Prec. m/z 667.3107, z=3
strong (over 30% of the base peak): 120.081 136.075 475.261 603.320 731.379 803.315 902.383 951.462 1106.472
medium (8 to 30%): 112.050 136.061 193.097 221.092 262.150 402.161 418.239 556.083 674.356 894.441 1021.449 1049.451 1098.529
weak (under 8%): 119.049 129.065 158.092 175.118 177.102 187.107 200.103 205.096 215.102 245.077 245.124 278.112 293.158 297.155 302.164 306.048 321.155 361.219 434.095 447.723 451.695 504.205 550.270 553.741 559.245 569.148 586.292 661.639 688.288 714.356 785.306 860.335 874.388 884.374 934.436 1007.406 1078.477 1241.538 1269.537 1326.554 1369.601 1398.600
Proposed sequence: GRESEEDVFGYGAQGGVSR, 99%
Precursor error: +3.6 ppm
Bond coverage: 14 of 18
Neutral mass: 1998.910 Da
Peak labels:
| m/z | ion |
|---|---|
| 175.118 | y1 |
| 262.150 | y2 |
| 361.219 | y3 |
| 418.239 | y4 |
| 475.261 | y5 |
| 603.320 | y6 |
| 302.164 | y6^2 |
| 674.356 | y7 |
| 731.379 | y8 |
| 894.441 | y9 |
| 447.723 | y9^2 |
| 951.462 | y10 |
| 1098.529 | y11 |
| 559.245 | b5 |
| 688.288 | b6 |
| 803.315 | b7 |
| 402.161 | b7^2 |
| 902.383 | b8 |
| 451.695 | b8^2 |
| 1049.451 | b9 |
| 1106.472 | b10 |
| 553.741 | b10^2 |
| 1269.537 | b11 |
| 1326.554 | b12 |
| 158.092 | y1-NH3 |
| 245.124 | y2-NH3 |
| 586.292 | y6-NH3 |
| 293.158 | y6-H2O^2 |
| 714.356 | y8-NH3 |
| 934.436 | y10-NH3 |
| 785.306 | b7-H2O |
| 884.374 | b8-H2O |
| 874.388 | a8 |
| 1021.449 | a9 |
| 1078.477 | a10 |
| 1241.538 | a11 |
| 129.065 | int(GA) |
| 177.102 | int(FG-CO) |
| 187.107 | int(VS) |
| 193.097 | int(GY-CO) |
| 200.103 | int(AQ) |
| 205.096 | int(FG) |
| 215.102 | int(DV) |
| 221.092 | int(GY) |
| 245.077 | int(ED) |
| 278.112 | int(GYG) |
| 120.081 | imm(F) |
| 136.075 | imm(Y) |

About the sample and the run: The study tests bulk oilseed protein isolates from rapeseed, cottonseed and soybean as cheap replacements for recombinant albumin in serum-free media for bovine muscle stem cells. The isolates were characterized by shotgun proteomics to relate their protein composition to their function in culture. Alkaline extraction (pH 12.5), acid precipitation (pH 4.5), resolubilization at pH 7.2, 3 kDa ultrafiltration; DTT/IAA, S-trap trypsin digestion; nanoLC C18 100-min gradient, Orbitrap Exploris 480 DDA. Sample details: organism: Brassica napus; material: rapeseed protein isolate; extract: alkaline extraction, acid precipitation, soluble at pH 7.2, ultrafiltration 3 kDa. Protein digestion was performed with trypsin. MS2 spectra: HCD, acquired on Orbitrap Exploris 480.